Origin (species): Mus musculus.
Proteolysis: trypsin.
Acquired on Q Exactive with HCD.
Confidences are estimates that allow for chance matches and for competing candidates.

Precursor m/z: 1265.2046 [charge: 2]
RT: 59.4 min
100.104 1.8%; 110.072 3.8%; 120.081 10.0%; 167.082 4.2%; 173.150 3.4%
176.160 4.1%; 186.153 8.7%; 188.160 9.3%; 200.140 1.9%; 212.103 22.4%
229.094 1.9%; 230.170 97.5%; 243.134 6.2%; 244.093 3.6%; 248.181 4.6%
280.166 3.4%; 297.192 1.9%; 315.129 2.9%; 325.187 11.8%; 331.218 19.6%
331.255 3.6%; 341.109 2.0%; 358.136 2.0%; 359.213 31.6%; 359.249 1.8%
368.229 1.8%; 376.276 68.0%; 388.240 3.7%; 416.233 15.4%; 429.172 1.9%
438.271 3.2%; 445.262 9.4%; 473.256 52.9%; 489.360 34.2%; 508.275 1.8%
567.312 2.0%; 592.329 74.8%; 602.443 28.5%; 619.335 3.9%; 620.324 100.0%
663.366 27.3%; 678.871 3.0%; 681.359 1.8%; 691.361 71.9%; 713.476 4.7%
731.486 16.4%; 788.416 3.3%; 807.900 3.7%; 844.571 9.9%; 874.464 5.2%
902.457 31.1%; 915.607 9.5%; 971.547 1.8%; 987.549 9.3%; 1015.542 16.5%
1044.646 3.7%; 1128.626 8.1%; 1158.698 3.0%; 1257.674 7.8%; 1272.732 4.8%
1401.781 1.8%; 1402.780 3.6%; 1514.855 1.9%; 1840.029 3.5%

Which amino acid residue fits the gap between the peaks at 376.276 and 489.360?
Spacing 113.084 -> leucine or isoleucine (L/I), residue mass 113.084.

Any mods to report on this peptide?
Yes, namely a TMT 6/10/11-plex tag on the N-terminus and a TMT 6/10/11-plex tag on K19.

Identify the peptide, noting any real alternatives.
{"(+229.16)-EGGFAPNILENNEALELLK(+229.16)": 0.99}

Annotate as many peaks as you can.
120.081	F immonium
212.103	int PN
229.094	int NN
230.170	intact tag
243.134	int LE
244.093	int EN
315.129	int NEA
325.187	int PNI
331.218	a1
358.136	int ENN
359.213	b1
359.249	y1-17
376.276	y1
388.240	a2
416.233	b2
429.172	int NNEA
438.271	int PNIL
445.262	a3
473.256	b3
489.360	y2
567.312	int PNILE
592.329	a4
602.443	y3
620.324	b4
663.366	a5
681.359	int PNILEN
691.361	b5
713.476	y4-18
731.486	y4
788.416	b6
844.571	y5
874.464	a7
902.457	b7
915.607	y6
987.549	a8
1015.542	b8
1044.646	y7
1128.626	b9
1158.698	y8
1257.674	b10
1272.732	y9
1401.781	y10
1514.855	y11

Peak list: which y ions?
y1, y2, y3, y4, y5, y6, y7, y8, y9, y10 and y11.

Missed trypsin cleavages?
No.